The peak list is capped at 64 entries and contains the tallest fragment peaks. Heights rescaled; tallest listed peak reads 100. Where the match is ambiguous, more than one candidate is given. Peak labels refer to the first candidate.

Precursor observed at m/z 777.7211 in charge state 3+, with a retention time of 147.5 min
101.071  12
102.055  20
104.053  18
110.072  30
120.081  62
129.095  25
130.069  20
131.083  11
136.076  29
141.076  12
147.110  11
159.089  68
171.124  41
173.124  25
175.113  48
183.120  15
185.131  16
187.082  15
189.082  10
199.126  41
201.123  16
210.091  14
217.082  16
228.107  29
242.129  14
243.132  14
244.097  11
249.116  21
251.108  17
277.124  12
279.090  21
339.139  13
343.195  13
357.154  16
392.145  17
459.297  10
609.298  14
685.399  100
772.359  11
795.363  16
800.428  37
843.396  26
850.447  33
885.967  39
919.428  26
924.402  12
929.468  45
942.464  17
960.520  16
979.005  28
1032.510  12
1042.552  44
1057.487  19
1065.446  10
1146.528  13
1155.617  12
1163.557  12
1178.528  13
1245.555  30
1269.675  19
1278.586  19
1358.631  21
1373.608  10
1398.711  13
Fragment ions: y4 = 459.297, y6 +PE = 685.399, y7 +D = 800.428, y8 +E = 929.468, y9 +L = 1042.552, y11 +NL = 1269.675, y12 +E = 1398.711, y15++ +TSL = 850.447, y16++ +A = 885.967, y17++ +W = 979.005, a2 = 131.083, imm E = 102.055, imm W = 159.089
Rank 1: GTSEWATSLENLLEDPEGVKR
Est. probability: 0.99
Mods: none
Precursor mass error: +1.1 ppm
Explained intensity: 32%
Cleavages seen: 10 of 20
Protein match: Regulator of G protein signaling 10 (RGS10, A0A1L1RQE4)
Species: Gallus gallus
Neutral mass: 2330.141 Da

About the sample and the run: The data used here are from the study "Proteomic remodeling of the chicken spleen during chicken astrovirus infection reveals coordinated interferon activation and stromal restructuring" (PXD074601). The sample material stems from Gallus gallus. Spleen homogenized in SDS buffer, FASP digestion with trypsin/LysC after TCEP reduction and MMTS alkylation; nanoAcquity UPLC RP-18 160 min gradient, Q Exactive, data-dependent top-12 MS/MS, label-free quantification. Conditions of this sample: strain: specific-pathogen-free White Leghorn; material: spleen; time: 4 days post-infection. The peptides result from digestion with trypsin. Instrument = Q Exactive.